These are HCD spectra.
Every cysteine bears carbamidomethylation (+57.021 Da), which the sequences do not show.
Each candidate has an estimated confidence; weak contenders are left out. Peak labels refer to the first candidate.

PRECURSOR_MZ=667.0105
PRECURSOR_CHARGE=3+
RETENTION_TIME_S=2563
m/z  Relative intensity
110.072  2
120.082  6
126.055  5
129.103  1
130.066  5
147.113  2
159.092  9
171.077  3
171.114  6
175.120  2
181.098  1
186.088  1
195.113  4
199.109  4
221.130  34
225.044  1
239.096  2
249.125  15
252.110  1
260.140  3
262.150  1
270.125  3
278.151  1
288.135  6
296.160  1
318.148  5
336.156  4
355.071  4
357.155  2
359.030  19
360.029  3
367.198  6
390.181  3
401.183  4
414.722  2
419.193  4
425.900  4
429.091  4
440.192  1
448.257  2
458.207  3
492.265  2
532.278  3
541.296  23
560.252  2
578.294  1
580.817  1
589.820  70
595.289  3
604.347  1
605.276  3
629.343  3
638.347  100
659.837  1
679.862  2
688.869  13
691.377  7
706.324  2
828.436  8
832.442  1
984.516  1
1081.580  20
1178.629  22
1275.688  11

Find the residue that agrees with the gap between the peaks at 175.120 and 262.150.
The residue matching the gap of 87.030 is serine (S), residue mass 87.032.

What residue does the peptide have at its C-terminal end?
It is arginine (R).

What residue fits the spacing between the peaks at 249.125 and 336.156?
The gap amounts to 87.031; the matching residue is serine (S) at residue mass 87.032.

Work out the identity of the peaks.
110.072  imm H
120.082  imm F
159.092  imm W
171.114  int TP-CO
175.120  y1
181.098  int TP-H2O
195.113  int PP
199.109  int TP
221.130  a2
249.125  b2
260.140  int TW-CO
262.150  y2
270.125  int TW-H2O
278.151  int TPP-H2O
288.135  int TW
296.160  int TPP
318.148  b3-H2O
336.156  b3
414.722  y7^2
419.193  b4-H2O
448.257  int PPPGV
541.296  y10^2
580.817  y11-H2O^2
589.820  y11^2
604.347  y5
605.276  b5-H2O
629.343  y12-H2O^2
638.347  y12^2
679.862  y13-H2O^2
688.869  y13^2
691.377  y6
706.324  b6-H2O
828.436  y7
832.442  y15^2
1081.580  y10
1178.629  y11
1275.688  y12

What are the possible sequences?
TFSTWTPPPGVHSQTLSR
Match confidence: 99%
Also possible: none close

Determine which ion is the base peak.
The ion at m/z 638.347 is y12^2, corresponding to the last 12 residues (PPPGVHSQTLSR), charge 2+.

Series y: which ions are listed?
y1, y2, y5, y6, y7, y10, y11, y12, y13 and y15.

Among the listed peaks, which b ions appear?
b2 and b3.

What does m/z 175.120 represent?
m/z 175.120 represents y1, namely the last residue (R), charge 1+.